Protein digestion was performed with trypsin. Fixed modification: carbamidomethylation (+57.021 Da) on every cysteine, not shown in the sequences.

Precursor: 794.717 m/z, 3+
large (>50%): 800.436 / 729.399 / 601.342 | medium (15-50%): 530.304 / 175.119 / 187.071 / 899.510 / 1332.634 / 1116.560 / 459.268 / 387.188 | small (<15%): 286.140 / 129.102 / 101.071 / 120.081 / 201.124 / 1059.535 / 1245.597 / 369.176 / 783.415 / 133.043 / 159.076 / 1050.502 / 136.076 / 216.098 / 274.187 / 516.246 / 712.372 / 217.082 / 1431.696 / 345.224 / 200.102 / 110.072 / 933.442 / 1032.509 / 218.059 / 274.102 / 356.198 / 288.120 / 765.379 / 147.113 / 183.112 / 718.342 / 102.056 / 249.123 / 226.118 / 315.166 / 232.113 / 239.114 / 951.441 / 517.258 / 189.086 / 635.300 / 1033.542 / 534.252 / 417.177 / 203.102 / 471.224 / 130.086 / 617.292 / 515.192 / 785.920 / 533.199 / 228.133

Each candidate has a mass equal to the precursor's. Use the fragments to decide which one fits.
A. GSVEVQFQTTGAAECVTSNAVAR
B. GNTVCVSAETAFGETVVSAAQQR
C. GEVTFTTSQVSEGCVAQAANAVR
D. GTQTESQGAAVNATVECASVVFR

Which one? C, GEVTFTTSQVSEGCVAQAANAVR. Matched b and y ions: 3 for A, 1 for B, 21 for C and 2 for D.

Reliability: 0.99
Fragment assignments: 800.44 y8, 729.40 y7, 601.34 y6, 530.30 y5, 175.12 y1, 187.07 b2, 899.51 y9, 1332.63 y13, 1116.56 y11, 459.27 y4, 387.19 b4, 286.14 b3, 101.07 imm. Q, 120.08 imm. F, 201.12 internal VT, 1059.54 y10, 1245.60 y12, 369.18 b4-18, 783.42 y8-17, 133.04 imm. C(cam), 159.08 a2, 1050.50 b10, 216.10 internal SQ, 274.19 y2, 516.25 b5-18, 712.37 y7-17, 217.08 internal SE, 1431.70 y14, 345.22 y3, 200.10 internal AQ, 1032.51 b10-18, 218.06 internal GC, 274.10 internal SEG, 183.11 internal VT-18, 718.34 b7-18, 102.06 imm. E, 249.12 internal TF, 315.17 internal SQV, 951.44 b9, 189.09 internal TS, 635.30 b6, 534.25 b5, 203.10 internal TT, 617.29 b6-18, 228.13 internal QV